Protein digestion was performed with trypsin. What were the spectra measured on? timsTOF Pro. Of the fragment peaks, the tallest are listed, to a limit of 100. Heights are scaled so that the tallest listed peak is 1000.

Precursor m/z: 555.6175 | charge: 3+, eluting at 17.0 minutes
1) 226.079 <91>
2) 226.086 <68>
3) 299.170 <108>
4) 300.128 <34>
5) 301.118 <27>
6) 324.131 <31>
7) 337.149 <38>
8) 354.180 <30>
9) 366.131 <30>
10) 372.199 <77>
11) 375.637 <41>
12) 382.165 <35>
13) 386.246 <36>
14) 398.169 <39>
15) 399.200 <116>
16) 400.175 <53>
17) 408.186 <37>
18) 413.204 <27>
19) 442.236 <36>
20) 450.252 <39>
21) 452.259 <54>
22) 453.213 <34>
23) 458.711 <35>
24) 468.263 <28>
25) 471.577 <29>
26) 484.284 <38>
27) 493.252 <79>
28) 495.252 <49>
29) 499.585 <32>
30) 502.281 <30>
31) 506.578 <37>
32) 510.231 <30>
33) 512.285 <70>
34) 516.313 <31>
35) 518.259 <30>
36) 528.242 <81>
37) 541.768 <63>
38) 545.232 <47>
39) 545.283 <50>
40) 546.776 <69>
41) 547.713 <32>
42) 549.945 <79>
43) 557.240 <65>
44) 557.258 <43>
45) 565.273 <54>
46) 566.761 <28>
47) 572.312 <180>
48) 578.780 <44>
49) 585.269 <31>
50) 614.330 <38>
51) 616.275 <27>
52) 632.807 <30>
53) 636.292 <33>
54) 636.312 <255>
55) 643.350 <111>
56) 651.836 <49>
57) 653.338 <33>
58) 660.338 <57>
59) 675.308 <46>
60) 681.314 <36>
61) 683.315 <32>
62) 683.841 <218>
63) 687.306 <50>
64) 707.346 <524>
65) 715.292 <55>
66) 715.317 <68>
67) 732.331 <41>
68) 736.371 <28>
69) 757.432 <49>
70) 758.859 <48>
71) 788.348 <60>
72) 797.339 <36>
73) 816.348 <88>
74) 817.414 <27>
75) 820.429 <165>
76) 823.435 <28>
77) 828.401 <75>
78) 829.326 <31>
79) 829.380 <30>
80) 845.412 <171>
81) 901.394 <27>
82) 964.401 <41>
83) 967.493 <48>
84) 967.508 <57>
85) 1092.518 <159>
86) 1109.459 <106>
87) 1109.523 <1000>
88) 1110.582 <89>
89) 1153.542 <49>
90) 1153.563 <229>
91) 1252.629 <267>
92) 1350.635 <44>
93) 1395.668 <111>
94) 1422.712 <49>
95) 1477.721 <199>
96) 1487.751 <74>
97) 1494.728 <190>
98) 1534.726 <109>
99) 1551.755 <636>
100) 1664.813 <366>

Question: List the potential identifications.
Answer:
#1 IGQNVADFLAADM(+15.99)KR [99%]

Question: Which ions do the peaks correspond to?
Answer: {"b3": 299.170, "GQN internal": 300.128, "y6++": 354.180, "GQNV internal": 399.200, "y3": 450.252, "a5": 484.284, "b5-NH3": 495.252, "b5": 512.285, "y9++": 541.768, "prec-NH3+++": 549.945, "y4": 565.273, "y5-CH4SO": 572.312, "y5": 636.312, "y6-CH4SO": 643.350, "b7-NH3": 681.314, "y12++": 683.841, "y6": 707.346, "a8": 817.414, "y7": 820.429, "b8-NH3": 828.401, "b8": 845.412, "y8": 967.508, "y10": 1153.563, "y11": 1252.629, "y13-NH3": 1477.721, "y14-CH4SO": 1487.751, "y13": 1494.728, "y14-NH3": 1534.726, "y14": 1551.755}